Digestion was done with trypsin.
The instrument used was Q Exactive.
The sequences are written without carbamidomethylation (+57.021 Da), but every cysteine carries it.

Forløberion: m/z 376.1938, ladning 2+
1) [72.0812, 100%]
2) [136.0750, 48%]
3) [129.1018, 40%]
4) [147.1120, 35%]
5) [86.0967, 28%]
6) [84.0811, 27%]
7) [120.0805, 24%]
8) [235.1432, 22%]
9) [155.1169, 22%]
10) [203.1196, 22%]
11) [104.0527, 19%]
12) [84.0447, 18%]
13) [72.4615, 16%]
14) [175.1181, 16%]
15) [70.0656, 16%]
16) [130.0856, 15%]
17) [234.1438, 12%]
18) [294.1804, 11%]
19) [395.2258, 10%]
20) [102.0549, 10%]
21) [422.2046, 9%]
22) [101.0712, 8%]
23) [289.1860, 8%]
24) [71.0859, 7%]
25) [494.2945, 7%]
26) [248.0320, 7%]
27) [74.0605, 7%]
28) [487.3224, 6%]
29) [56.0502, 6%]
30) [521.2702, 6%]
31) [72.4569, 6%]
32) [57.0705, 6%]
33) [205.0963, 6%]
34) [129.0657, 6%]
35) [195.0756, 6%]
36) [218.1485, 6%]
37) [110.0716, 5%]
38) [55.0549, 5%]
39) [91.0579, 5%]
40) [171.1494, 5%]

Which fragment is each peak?
y1 +K: 147.1120
y2 +S: 234.1438
y4 +GM: 422.2046
y5 +V: 521.2702
y1-H2O: 129.1018
y1-NH3: 130.0856
a2: 203.1196
imm(V): 72.0812
imm(K-NH3): 84.0811
imm(M): 104.0527

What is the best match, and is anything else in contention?
VMVGMSK, 99%